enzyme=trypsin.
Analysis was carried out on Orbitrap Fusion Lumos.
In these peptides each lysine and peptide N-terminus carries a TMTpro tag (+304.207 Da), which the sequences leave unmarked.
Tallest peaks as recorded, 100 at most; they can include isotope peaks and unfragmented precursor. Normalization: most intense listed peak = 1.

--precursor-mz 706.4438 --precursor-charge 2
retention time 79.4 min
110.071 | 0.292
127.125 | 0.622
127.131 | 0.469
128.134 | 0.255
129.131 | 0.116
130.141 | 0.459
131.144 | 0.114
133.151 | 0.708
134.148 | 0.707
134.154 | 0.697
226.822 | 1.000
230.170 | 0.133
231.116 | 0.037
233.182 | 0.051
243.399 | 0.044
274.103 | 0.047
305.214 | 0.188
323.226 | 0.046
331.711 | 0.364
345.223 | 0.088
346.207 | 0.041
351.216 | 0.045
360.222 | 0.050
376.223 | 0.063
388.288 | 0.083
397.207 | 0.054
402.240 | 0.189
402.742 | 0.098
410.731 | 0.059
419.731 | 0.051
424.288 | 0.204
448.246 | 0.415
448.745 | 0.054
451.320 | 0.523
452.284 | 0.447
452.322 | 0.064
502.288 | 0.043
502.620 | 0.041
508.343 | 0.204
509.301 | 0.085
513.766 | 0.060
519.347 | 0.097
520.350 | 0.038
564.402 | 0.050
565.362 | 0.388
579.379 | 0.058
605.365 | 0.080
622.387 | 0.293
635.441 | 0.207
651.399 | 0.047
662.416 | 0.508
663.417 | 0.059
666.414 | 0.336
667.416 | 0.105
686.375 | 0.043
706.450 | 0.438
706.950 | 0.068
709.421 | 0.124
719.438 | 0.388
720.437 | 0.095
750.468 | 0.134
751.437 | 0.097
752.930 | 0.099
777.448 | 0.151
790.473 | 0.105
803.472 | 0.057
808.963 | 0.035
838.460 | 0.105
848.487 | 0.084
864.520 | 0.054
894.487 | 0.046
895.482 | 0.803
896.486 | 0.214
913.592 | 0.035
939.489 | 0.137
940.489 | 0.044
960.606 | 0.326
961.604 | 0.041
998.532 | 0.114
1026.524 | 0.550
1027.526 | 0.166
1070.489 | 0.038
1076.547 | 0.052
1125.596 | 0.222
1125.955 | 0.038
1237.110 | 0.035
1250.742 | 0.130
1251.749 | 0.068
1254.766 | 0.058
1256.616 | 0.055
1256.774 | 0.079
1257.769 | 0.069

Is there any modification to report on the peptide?
No, none.

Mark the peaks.
451.32 = y(1) +K; 564.40 = y(2) +I; 635.44 = y(3) +A; 750.47 = y(4) +D; 960.61 = y(6) +PI; 452.28 = b(1) +F; 662.42 = b(3) +PI; 777.45 = b(4) +D; 848.49 = b(5) +A; 424.29 = a(1); 397.21 = internal PIDA; 305.21 = tag ion; 127.13 = reporter; 127.13 = reporter; 128.13 = reporter; 129.13 = reporter; 130.14 = reporter; 131.14 = reporter; 133.15 = reporter; 134.15 = reporter; 134.15 = reporter; 452.32 = y(1) isotope; 663.42 = b(3) isotope; 961.60 = y(6) isotope

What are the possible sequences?
FPIDAIK
Confidence: 90%
Another precursor seems to contribute: FGISEGMVMAAGPGGK, charge 3, m/z 706.38; its peaks: 508.34 = y(2); 509.30 = b(2); 565.36 = y(3); 622.39 = b(3); 709.42 = b(4); 719.44 = y(5); 790.47 = y(6); 838.46 = b(5); 895.48 = b(6); 1026.52 = b(7); 1125.60 = b(8)